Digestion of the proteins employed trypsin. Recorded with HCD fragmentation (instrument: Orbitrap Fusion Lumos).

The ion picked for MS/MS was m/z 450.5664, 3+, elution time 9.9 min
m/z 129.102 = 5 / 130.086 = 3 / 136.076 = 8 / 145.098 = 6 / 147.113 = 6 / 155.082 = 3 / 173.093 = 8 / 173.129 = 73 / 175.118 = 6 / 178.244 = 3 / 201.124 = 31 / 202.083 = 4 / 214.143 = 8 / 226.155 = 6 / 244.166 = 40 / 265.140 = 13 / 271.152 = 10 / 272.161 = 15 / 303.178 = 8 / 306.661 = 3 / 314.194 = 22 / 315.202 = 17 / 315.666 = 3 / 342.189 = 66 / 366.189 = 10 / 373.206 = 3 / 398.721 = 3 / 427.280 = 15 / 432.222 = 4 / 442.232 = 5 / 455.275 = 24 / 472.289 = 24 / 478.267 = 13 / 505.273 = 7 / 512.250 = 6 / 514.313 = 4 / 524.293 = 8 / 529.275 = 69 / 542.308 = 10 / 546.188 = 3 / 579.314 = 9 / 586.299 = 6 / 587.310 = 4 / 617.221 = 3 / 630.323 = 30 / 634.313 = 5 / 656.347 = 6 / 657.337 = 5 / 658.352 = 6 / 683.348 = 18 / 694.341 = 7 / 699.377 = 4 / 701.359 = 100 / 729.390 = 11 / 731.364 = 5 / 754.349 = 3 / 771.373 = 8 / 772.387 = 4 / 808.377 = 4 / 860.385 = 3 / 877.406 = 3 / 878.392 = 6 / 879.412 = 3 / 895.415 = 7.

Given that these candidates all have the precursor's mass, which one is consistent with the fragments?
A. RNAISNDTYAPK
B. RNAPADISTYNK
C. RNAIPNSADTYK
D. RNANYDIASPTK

A. A count of matched b and y ions gives 14 for A, 3 for B, 5 for C and 3 for D.

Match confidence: 99%
Assignments: 147.11 y1; 244.17 y2; 315.20 y3; 478.27 y4; 579.31 y5; 694.34 y6; 808.38 y7; 895.42 y8; 271.15 b2; 342.19 b3; 455.28 b4; 542.31 b5; 656.35 b6; 771.37 b7; 129.10 y1-18; 130.09 y1-17; 226.16 y2-18; 877.41 y8-18; 878.39 y8-17; 524.29 b5-18; 754.35 b7-17; 314.19 a3; 427.28 a4; 514.31 a5; 272.16 int(AIS); 136.08 Y immonium